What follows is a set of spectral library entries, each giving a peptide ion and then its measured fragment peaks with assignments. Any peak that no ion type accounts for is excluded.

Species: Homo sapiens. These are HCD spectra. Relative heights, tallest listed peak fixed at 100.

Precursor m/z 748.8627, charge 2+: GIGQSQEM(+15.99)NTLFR
143.118/28 (a2),171.113/41 (b2),175.120/39 (y1),186.087/22 (GQ internal),322.188/50 (y2),356.192/22 (b4)
435.272/25 (y3),443.223/13 (b5),536.320/7 (y4),562.752/6 (y9-NH3^2),626.301/9 (y10-H2O^2),650.362/24 (y5)
655.301/39 (y11-NH3^2),663.810/76 (y11^2),664.311/78 (y11^2+i),716.864/25 (precursor-CH4SO^2),739.860/47 (precursor-H2O^2),740.357/100 (precursor-NH3^2)
797.404/22 (y6),926.445/39 (y7),1054.502/30 (y8),1123.521/8 (y9-H2O),1141.535/90 (y9)
P(correct): 0.99